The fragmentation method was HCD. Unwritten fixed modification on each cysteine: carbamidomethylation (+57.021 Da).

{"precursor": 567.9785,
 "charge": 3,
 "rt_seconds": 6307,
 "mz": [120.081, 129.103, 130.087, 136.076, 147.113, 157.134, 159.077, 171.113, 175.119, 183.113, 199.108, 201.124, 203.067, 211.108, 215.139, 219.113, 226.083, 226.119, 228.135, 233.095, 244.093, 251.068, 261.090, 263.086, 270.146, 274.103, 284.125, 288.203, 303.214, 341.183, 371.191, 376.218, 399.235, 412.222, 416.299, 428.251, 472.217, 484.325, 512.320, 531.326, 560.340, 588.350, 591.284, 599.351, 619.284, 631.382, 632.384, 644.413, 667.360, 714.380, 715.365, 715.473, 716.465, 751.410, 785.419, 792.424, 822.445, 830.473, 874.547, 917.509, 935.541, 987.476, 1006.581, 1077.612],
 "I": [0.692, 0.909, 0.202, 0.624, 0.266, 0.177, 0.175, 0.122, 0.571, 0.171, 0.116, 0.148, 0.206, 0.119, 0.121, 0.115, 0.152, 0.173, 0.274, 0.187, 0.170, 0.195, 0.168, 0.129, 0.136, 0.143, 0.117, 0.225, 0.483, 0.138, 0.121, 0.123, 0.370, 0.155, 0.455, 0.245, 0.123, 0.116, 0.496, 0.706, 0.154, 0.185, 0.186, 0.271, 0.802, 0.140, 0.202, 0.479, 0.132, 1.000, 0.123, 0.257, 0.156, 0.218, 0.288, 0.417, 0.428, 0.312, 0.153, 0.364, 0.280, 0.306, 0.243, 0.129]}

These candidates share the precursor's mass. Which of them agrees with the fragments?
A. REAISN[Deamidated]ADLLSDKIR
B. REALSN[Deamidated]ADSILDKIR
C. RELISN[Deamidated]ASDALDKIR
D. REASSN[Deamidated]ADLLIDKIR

C = RELISN[Deamidated]ASDALDKIR. Counting the matched b and y ions gives 4 for A, 5 for B, 13 for C and 5 for D.

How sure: 0.99
Ion assignments: y1 175.12; y2 288.20; y3 416.30; y4 531.33; y5 644.41; y7 830.47; y8 917.51; b3 399.24; b4 512.32; b5 599.35; b6 714.38; b7 785.42; b9 987.48; a4 484.33; int SN[Deamidated]A 274.10; int ALDK 428.25